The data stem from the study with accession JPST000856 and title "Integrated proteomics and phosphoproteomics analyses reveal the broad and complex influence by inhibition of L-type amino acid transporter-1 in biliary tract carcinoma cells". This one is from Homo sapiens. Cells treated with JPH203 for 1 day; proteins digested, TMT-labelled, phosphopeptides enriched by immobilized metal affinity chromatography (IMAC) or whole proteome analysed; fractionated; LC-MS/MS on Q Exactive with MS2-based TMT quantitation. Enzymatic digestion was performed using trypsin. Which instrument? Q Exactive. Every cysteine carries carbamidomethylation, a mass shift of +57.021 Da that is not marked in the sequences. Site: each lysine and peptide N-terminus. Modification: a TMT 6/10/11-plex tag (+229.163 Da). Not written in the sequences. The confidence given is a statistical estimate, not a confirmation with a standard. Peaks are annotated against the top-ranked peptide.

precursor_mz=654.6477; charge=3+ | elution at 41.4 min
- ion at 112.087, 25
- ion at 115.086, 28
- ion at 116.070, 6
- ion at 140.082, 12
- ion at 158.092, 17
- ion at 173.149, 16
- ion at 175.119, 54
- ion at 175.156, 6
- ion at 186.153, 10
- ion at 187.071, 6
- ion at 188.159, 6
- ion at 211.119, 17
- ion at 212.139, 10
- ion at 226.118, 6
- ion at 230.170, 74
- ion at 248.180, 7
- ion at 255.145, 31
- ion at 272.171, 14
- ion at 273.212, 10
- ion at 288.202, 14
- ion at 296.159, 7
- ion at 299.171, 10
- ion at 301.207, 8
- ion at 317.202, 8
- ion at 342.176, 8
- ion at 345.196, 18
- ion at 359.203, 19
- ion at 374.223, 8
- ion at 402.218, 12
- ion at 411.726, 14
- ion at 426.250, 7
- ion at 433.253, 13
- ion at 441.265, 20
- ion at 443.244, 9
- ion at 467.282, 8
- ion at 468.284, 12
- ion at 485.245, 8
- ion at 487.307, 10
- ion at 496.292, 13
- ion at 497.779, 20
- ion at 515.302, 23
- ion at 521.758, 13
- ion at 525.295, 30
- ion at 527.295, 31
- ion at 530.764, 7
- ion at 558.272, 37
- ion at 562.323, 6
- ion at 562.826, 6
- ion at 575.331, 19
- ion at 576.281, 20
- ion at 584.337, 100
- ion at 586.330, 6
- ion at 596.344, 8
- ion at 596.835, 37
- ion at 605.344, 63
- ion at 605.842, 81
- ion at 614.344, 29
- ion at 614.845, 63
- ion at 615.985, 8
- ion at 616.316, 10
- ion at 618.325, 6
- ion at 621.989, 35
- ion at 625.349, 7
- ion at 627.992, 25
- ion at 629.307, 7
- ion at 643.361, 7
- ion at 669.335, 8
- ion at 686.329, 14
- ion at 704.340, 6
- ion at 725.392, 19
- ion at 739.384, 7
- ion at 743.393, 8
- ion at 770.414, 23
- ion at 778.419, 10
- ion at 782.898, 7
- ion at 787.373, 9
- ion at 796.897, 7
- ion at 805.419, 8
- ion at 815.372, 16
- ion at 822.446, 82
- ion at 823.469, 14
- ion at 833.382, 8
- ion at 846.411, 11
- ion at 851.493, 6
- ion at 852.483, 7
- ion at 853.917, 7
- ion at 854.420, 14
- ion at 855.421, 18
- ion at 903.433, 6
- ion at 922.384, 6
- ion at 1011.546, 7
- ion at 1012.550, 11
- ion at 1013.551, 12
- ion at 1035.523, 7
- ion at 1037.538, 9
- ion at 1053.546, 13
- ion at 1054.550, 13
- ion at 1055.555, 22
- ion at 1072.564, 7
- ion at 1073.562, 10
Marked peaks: [(175.119, "y1+ +R"), (272.171, "y2+ +P"), (359.203, "y3+ +S"), (527.295, "y5+ +PA"), (725.392, "y7+ +PT"), (822.446, "y8+ +P"), (411.726, "y8++"), (525.295, "y10++ +AR"), (618.325, "y12++ +GE"), (317.202, "b1+ +S"), (374.223, "b2+ +G"), (158.092, "y1-NH3+"), (255.145, "y2-NH3+"), (342.176, "y3-NH3+"), (805.419, "y8-NH3+"), (443.244, "b3-H3PO4+"), (558.272, "b4-H3PO4+"), (629.307, "b5-H3PO4+"), (686.329, "b6-H3PO4+"), (815.372, "b7-H3PO4+"), (521.758, "b9-H3PO4++"), (669.335, "b12-H3PO4++"), (796.897, "b15-H3PO4++"), (621.989, "prec-H3PO4+++"), (296.159, "internal PPT"), (112.087, "R-NH3 immonium"), (230.170, "cleaved tag")]
Call: SGS(ph)DAGEARPPTPASPR - 0.98
PTMs: phosphorylation on S3; Molecular formula: C75[13C]4H130N24[15N]O31P; Monoisotopic mass: 1960.9207 Da; Precursor error: +0.3 ppm; Share of listed intensity explained: 35%; Cleavages seen: 10 of 16; Protein: Signal-induced proliferation-associated protein 1 (SIPA1, Q96FS4); Position in protein: 53-69; Taxon: Homo sapiens